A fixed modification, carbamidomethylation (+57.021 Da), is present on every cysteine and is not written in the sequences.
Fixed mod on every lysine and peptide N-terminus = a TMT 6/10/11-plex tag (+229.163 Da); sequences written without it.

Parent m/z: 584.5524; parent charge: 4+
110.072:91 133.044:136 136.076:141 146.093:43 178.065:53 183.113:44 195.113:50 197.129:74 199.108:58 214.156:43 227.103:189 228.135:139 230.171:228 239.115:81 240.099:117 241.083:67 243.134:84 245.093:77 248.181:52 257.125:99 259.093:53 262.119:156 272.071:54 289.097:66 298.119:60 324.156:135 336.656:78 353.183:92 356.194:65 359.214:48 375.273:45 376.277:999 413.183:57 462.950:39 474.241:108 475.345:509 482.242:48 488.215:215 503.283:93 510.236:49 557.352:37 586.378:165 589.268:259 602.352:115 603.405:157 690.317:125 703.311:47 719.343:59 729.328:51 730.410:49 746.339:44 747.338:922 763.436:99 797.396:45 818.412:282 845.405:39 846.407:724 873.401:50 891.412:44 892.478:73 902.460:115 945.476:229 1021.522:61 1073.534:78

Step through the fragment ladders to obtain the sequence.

Precursor neutral mass is 2334.180 Da (m/z 584.5524, charge state 4+).

y series read C-terminus first; origin at water plus a proton (19.018):
y1 376.277: +357.259 = K(+229.16)
y2 475.345: +99.068 = V
y3 603.405: +128.060 = Q
y4 763.436: +160.031 = C(+57.02)
y5 892.478: +129.042 = E
y6 1021.522: +129.044 = E
What is left from the last y ion to MH+: 1313.67 = a gap that this step does not resolve

b ladder (N-terminus first), start = proton (1.007):
b1 359.214: +358.207 = E with the terminal +229.16
b2 474.241: +115.027 = a gap consistent with D
b3 589.268: +115.027 = D
b4 690.317: +101.049 = T
b5 747.338: +57.021 = G
b6 846.407: +99.069 = V
b7 945.476: +99.069 = V
b8 1073.534: +128.058 = Q

Across the two ladders, b 1073.534 to the complement of y 1021.522: 241.14 = maybe L/I + Q; order not shown

From these steps alone: E[gap 115.027]DTGVVQ[gap 241.14]EECQVK.

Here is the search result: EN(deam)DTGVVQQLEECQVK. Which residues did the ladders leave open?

N(deam) weighs 115.027, for the gap of 115.027.
QL weighs 241.143, for the gap of 241.14.
Its calculated mass is 2334.178 Da, and the precursor gives 2334.180.

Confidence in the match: secure, 99%
Ion assignments:
- y(1), 376.277
- y(2), 475.345
- y(3), 603.405
- y(4), 763.436
- y(5), 892.478
- y(6), 1021.522
- b(1), 359.214
- b(2), 474.241
- b(3), 589.268
- b(4), 690.317
- b(5), 747.338
- b(6), 846.407
- b(7), 945.476
- b(8), 1073.534
- y(3)-NH3, 586.378
- b(5)-H2O, 729.328
- a(5), 719.343
- a(6), 818.412
- internal-VQ, 228.135
- internal-EE-H2O, 241.083
- internal-LE, 243.134
- internal-QQ, 257.125
- internal-EE, 259.093
- internal-CQ, 289.097
- internal-VQQ, 356.194
- imm(C(cam)), 133.044
- whole tag, 230.171